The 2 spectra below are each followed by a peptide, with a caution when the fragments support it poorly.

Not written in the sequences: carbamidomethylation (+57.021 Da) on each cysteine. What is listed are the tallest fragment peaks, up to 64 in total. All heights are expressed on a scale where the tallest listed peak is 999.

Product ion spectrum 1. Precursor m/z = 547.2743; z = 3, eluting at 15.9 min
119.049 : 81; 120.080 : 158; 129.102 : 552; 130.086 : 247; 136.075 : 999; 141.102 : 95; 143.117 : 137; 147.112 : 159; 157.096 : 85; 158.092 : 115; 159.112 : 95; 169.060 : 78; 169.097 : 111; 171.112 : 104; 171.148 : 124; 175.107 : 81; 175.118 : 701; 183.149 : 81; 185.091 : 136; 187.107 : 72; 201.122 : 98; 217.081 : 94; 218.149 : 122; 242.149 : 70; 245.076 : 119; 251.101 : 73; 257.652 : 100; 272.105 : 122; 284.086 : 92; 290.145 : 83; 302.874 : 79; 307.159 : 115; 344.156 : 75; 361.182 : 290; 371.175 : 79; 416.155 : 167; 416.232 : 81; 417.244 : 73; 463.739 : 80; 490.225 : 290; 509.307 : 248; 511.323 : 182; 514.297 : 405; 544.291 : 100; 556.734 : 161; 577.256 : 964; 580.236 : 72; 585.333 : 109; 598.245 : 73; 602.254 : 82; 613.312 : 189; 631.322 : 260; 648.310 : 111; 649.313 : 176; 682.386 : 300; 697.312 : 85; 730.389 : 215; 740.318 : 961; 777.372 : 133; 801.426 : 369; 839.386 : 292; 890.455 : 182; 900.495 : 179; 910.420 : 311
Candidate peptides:
#1 KMGVQSVAVYSEADR (99%)
Precursor mass error: -1.5 ppm
Explained intensity: 62%
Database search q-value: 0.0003
Species: Mus musculus
Fragment assignments:
136.075 → imm(Y)
577.256 → y5
740.318 → y6
175.118 → y1
129.102 → int(GV-CO)
801.426 → b8
910.420 → y8
839.386 → y7
490.225 → y4
361.182 → y3
631.322 → b6
730.389 → b7
613.312 → b6-H2O
900.495 → b9
143.117 → int(VA-CO)
158.092 → y1-NH3
307.159 → b6-H2O^2+
169.097 → int(SV-H2O)
171.112 → int(VA)
544.291 → b5
159.112 → int(SV-CO)
217.081 → int(SE)
157.096 → int(GV)
290.145 → y2
416.232 → b4
344.156 → y3-NH3
251.101 → int(YS)
187.107 → int(SV)

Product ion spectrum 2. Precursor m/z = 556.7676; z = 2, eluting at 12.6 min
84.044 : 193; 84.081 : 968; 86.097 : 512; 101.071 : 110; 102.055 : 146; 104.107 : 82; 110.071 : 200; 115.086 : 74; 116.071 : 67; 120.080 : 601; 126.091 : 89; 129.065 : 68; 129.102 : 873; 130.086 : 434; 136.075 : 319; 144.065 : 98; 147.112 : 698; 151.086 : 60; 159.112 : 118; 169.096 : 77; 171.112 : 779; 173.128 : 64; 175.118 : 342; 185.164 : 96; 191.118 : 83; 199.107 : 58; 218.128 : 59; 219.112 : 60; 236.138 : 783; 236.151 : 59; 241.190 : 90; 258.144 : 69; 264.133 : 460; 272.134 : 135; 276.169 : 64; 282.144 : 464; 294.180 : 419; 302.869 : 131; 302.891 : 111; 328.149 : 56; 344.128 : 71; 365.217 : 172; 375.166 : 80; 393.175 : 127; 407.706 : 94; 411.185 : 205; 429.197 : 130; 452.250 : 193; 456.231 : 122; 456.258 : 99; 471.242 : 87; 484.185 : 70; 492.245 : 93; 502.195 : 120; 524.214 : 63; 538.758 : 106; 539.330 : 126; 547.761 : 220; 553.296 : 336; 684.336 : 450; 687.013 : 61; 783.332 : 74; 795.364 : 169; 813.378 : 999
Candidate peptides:
#1 EK(+42.01)EMTSAFK (60%)
#2 (+42.01)-EKEMTSAFK (35%)
The site of the modification is ambiguous.
Species: Mus musculus
Fragment assignments (first sequence):
813.378 → y7
84.081 → imm(K-NH3)
129.102 → y1-H2O
147.112 → y1
120.080 → imm(F)
282.144 → b2-H2O
684.336 → y6
130.086 → y1-NH3
294.180 → y2
553.296 → y5
547.761 → precursor-H2O^2+
411.185 → b3-H2O
452.250 → y4
84.044 → imm(E-H2O)
365.217 → y3
795.364 → y7-H2O
102.055 → a1
429.197 → b3
492.245 → y8^2+
126.091 → imm(K(ac)-NH3)
276.169 → y2-H2O

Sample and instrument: The sample was sourced from Mus musculus. Digestion of the proteins employed trypsin. The mass spectrometer used was Q Exactive, with HCD as the fragmentation method.